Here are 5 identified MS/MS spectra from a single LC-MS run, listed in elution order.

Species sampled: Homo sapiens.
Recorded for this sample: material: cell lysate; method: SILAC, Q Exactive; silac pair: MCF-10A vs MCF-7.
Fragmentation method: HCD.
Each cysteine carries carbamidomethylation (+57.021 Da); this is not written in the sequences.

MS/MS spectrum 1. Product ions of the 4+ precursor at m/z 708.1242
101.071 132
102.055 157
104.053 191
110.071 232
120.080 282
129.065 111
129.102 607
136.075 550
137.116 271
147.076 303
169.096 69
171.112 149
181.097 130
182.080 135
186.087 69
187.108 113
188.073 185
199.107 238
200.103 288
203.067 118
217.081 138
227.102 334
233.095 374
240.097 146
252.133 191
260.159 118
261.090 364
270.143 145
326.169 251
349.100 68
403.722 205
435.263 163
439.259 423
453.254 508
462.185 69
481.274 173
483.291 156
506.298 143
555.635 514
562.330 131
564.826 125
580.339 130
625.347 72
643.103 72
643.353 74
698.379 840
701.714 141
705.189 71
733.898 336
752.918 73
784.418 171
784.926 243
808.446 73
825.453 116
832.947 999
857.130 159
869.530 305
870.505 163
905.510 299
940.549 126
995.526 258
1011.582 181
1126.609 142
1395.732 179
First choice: MEPPASKVPEVPTAPATDAAPKRVEIQ
Match probability: 0.90
Also possible: none close
Monoisotopic mass: 2828.4742 Da; Cleavages seen: 12 of 26
Annotation:
- imm(Q), 101.07
- imm(E), 102.06
- imm(M), 104.05
- y1-18, 129.07
- y1, 147.08
- int. PA, 169.10
- int. PT-28, 171.11
- int. PT-18, 181.10
- int. PT, 199.11
- int. TD, 217.08
- int. EP, 227.10
- a2, 233.10
- int. PTA-18, 252.13
- y2, 260.16
- b2, 261.09
- int. PTA, 270.14
- int. VPE, 326.17
- y7^2+, 435.26
- int. PPASK, 481.27
- int. PASKV, 483.29
- y9^2+, 506.30
- y16^3+, 555.64
- int. PPASKV, 580.34
- y25^4+, 643.10
- y25^4+ iso1, 643.35
- y13^2+, 698.38
- y14^2+, 733.90
- y15^2+, 784.42
- y15^2+ iso1, 784.93
- y16^2+, 832.95
- y25^3+, 857.13
- y7, 869.53
- y8, 940.55
- y19^2+, 995.53
- y9, 1011.58
- y10, 1126.61
- y13, 1395.73

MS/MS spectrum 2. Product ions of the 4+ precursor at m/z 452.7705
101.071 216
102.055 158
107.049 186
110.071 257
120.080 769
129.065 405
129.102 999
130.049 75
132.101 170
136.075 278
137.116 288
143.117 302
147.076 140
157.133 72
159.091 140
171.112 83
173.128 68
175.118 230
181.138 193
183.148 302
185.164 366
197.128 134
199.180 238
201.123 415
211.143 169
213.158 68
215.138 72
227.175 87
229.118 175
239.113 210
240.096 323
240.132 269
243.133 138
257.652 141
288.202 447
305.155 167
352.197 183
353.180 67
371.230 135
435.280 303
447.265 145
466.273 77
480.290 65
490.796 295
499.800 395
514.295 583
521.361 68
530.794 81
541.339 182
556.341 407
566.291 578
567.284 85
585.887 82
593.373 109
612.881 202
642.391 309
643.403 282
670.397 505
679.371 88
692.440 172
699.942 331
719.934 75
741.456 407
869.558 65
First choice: QQLVDIIEKVKPEIR
Match probability: 0.99
Also possible: none close
Monoisotopic mass: 1807.0567 Da; Cleavages seen: 11 of 14
Annotation:
- a1, 101.07
- imm(E), 102.06
- y1, 175.12
- int. LV-28, 185.16
- int. II-28, 199.18
- int. DI-28, 201.12
- int. LV, 213.16
- int. IE-28, 215.14
- int. II, 227.18
- int. DI, 229.12
- b2-18, 239.11
- b2-17, 240.10
- int. IE, 243.13
- y4^2+, 257.65
- y2, 288.20
- b3-18, 352.20
- b3-17, 353.18
- y6^2+, 371.23
- y7^2+, 435.28
- y11^3+, 447.27
- y12^3+, 480.29
- y8-18^2+, 490.80
- y8^2+, 499.80
- y4, 514.30
- y9^2+, 556.34
- b5-18, 566.29
- y10^2+, 612.88
- y5, 642.39
- y11^2+, 670.40
- b6-18, 679.37
- y12^2+, 719.93
- y6, 741.46
- y7, 869.56

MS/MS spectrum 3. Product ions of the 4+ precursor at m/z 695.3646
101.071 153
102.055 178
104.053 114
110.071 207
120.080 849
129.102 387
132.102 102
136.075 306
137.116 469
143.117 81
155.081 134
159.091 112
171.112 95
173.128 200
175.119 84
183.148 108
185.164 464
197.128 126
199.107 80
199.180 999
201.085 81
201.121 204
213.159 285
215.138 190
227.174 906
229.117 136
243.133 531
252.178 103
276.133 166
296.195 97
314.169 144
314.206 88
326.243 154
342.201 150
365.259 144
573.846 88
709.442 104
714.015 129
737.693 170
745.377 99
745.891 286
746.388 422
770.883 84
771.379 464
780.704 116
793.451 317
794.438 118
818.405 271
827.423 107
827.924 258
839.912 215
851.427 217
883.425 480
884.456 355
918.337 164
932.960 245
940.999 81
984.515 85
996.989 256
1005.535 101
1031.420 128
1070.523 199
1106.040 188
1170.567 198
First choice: LLVLEAFQVSHPCRQ(+0.98)PDTPTELRA
Match probability: 0.90
Also possible: none close
Monoisotopic mass: 2777.4170 Da; Cleavages seen: 10 of 23
Annotation:
- imm(Q), 101.07
- imm(E), 102.06
- imm(H), 110.07
- imm(F), 120.08
- a2, 199.18
- int. LV, 213.16
- b2, 227.17
- int. LE, 243.13
- b3, 326.24
- y18^3+, 714.02
- y19^3+, 737.69
- y13^2+, 771.38
- y20^3+, 780.70
- y21^3+, 818.41
- y14^2+, 839.91
- y22^3+, 851.43
- y15^2+, 883.43
- y8-18, 884.46
- y16^2+, 932.96
- y17^2+, 996.99
- y18^2+, 1070.52
- y19^2+, 1106.04
- y20^2+, 1170.57

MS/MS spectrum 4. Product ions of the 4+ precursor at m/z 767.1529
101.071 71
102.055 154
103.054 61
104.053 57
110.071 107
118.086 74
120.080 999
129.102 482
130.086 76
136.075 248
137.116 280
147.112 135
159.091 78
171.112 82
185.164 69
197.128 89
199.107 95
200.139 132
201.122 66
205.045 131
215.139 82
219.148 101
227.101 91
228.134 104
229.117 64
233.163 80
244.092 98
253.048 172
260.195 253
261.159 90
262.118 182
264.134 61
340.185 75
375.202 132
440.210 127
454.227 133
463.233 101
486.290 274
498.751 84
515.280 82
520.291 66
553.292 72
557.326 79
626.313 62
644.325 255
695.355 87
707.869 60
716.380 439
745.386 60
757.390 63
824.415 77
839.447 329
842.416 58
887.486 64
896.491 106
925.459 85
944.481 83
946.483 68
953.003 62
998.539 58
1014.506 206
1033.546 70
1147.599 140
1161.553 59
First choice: KVEGTEPTTAFNLFVGNLNFNKSAPELK
Match probability: 0.90
Also possible: none close
Monoisotopic mass: 3064.5870 Da; Cleavages seen: 12 of 27
Annotation:
- imm(E), 102.06
- imm(F), 120.08
- y1-18, 129.10
- y1-17, 130.09
- y1, 147.11
- b4-17^2+, 199.11
- int. NL-28, 200.14
- int. VE-28, 201.12
- int. EP, 227.10
- int. NL, 228.13
- int. VE, 229.12
- int. LF-28, 233.16
- y2, 260.20
- int. LF, 261.16
- int. FN, 262.12
- b3-17, 340.19
- int. FNL, 375.20
- b9-18^2+, 463.23
- y4, 486.29
- b10-18^2+, 498.75
- b5, 515.28
- y5, 557.33
- b6-18, 626.31
- b6, 644.33
- y13-17^2+, 707.87
- y13^2+, 716.38
- b8-18, 824.42
- y15^2+, 839.45
- b8, 842.42
- b9-18, 925.46
- y17^2+, 953.00
- b10, 1014.51
- y10, 1147.60

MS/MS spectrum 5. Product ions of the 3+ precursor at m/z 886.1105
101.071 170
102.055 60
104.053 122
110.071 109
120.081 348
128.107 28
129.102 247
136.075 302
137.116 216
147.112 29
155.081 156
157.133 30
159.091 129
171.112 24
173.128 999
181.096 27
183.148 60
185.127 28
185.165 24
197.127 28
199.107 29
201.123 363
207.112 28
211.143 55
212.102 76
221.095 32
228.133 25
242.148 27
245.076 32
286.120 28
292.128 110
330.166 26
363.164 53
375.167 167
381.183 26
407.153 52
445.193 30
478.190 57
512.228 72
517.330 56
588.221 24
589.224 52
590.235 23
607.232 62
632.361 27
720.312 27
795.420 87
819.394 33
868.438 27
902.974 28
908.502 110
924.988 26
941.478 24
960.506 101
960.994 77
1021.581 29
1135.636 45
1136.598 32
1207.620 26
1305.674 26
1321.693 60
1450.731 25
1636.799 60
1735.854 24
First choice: TVEDYQAIVDAEWNILYDKLEK selected as M+1
Match probability: 0.90
Also possible: none close
Monoisotopic mass: 2654.3116 Da; Cleavages seen: 16 of 21
Annotation:
- imm(Q), 101.07
- imm(E), 102.06
- y1-18, 129.10
- imm(Y), 136.08
- y1, 147.11
- int. AI-28, 157.13
- imm(W), 159.09
- a2, 173.13
- int. AI, 185.13
- b2, 201.12
- int. NI, 228.13
- int. ED, 245.08
- int. YQ, 292.13
- b3, 330.17
- int. YQA, 363.16
- int. DYQ, 407.15
- b4, 445.19
- int. DYQA, 478.19
- y4, 517.33
- b5-18, 590.24
- y5, 632.36
- y6, 795.42
- y14^2+, 868.44
- y7, 908.50
- y15^2+, 924.99
- y16^2+, 960.51
- y8, 1021.58
- y9, 1135.64
- y10, 1321.69
- y11, 1450.73
- y13, 1636.80